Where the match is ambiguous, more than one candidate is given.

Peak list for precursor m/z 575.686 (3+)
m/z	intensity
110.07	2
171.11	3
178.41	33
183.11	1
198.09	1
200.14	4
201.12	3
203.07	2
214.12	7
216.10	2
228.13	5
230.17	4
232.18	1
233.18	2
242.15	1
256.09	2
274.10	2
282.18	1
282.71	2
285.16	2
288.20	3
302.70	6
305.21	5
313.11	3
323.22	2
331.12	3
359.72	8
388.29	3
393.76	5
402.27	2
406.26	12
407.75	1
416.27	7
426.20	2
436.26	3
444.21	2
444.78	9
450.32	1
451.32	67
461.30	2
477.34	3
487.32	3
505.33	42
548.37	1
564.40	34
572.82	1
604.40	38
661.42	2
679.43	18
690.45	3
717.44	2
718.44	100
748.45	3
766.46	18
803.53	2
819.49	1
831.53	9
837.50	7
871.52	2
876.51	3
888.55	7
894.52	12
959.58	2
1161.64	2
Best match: (+304.21)-TVVNIGASDLK(+304.21) (almost certain, 99%)
Modifications: a TMTpro tag on the N-terminus and a TMTpro tag on K11 | Elemental formula: C64[13C]14H135N15[15N]4O23 | Cleavages seen: 10 of 10 | Source protein: Plastin-1 (PLS1, Q14651) | Residues: 209-219 | Measured neutral mass: 1724.036 Da | Termini: one end was not made by the enzyme
Peak identities: 451.32: y1, 564.40: y2, 282.71: y2++, 679.43: y3, 766.46: y4, 837.50: y5, 894.52: y6, 406.26: b1, 505.33: b2, 604.40: b3, 718.44: b4, 831.53: b5, 888.55: b6, 959.58: b7, 1161.64: b9, 661.42: y3-H2O, 748.45: y4-H2O, 819.49: y5-H2O, 876.51: y6-H2O, 487.32: b2-H2O, 871.52: b6-NH3, 477.34: a2, 690.45: a4, 803.53: a5, 171.11: int. IG, 198.09: int. GAS-H2O, 200.14: int. NI-CO, 203.07: int. SD, 214.12: int. VN, 216.10: int. GAS, 228.13: int. NI, 242.15: int. IGA, 256.09: int. ASD-H2O, 274.10: int. ASD, 285.16: int. NIG, 331.12: int. GASD, 305.21: cleaved tag

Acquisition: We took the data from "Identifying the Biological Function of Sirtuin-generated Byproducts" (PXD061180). The analysed material came from Homo sapiens. Recorded for this sample: strain: HCT116; material: cell lysate; extract: soluble fraction after 48-58 °C heat gradient; multiplexed treatments: water control, O-acetyl-ADP-ribose, ADP-ribose, nicotinamide, NAD, AMP (1 mM each). Protease used: trypsin. How were the spectra acquired? On Orbitrap Fusion Lumos, using HCD.